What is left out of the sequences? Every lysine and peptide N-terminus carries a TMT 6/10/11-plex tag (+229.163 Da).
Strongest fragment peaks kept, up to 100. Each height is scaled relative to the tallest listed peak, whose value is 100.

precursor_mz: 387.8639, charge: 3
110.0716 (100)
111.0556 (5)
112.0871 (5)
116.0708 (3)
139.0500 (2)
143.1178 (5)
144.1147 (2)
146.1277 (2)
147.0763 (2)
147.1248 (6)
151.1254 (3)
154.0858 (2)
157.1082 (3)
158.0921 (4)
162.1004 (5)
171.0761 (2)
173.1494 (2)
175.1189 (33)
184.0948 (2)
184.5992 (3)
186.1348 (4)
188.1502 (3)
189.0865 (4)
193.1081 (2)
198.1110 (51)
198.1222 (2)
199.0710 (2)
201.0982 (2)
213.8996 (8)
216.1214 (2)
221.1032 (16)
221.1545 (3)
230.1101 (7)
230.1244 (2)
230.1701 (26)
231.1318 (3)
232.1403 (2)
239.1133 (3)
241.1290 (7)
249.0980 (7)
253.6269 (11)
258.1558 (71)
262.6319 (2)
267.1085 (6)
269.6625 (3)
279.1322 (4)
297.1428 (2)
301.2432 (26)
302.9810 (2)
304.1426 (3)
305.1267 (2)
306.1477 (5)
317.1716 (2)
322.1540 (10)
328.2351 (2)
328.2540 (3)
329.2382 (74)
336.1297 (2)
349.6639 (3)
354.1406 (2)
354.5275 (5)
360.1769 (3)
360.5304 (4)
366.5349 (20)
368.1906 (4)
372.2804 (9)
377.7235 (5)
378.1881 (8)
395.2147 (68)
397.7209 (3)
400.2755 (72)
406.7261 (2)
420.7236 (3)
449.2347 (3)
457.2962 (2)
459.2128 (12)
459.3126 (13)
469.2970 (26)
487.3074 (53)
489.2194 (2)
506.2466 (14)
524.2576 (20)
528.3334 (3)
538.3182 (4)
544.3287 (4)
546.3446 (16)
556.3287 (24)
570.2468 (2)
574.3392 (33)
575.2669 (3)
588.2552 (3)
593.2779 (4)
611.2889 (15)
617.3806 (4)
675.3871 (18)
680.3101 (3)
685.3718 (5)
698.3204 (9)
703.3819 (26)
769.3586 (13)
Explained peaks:
ion	m/z
y1 +R	175.1189
y2 +M(ox)	322.1540
y3 +H	459.2128
y3²⁺	230.1101
y4 +E	588.2552
b1 +V	329.2382
b2 +A	400.2755
b3 +S	487.3074
b4 +S	574.3392
b5 +E	703.3819
b6²⁺ +H	420.7236
y1-H2O	157.1082
y1-NH3	158.0921
y2-CH4SO	258.1558
y2-H2O	304.1426
y2-NH3	305.1267
y3-CH4SO	395.2147
y3-CH4SO²⁺	198.1110
y4-CH4SO	524.2576
y4-H2O	570.2468
y5-CH4SO	611.2889
y6-CH4SO	698.3204
y7-CH4SO	769.3586
b3-H2O	469.2970
b4-H2O	556.3287
b5-H2O	685.3718
a1	301.2432
a2	372.2804
a3	459.3126
a4	546.3446
a5	675.3871
p-CH4SO³⁺	366.5349
int EH-CO	239.1133
int EH-H2O	249.0980
int EH	267.1085
int SEH-H2O	336.1297
int SEH	354.1406
H immonium	110.0716
R-NH3 immonium	112.0871
whole tag	230.1701
ID: VASSEHM(ox)R
How sure: 99%
Molecular formula: C44[13C]4H81N14[15N]O16S
Mass error: -9.6 ppm
Cleavages seen: 7 of 7
Source protein: Myomesin 2 (MYOM2, F7AS17)
Residues: 1297-1304
Neutral mass: 1160.570 Da

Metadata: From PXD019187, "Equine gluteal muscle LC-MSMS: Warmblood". Organism: Equus caballus. Recorded for this sample: strain: Warmblood; material: gluteus medius muscle; mixed groups: myofibrillar myopathy and control horses in one TMT10 set; extract: RIPA buffer protein extract, tryptic peptides. Enzyme: trypsin. Mass spectrometer used: Q Exactive HF.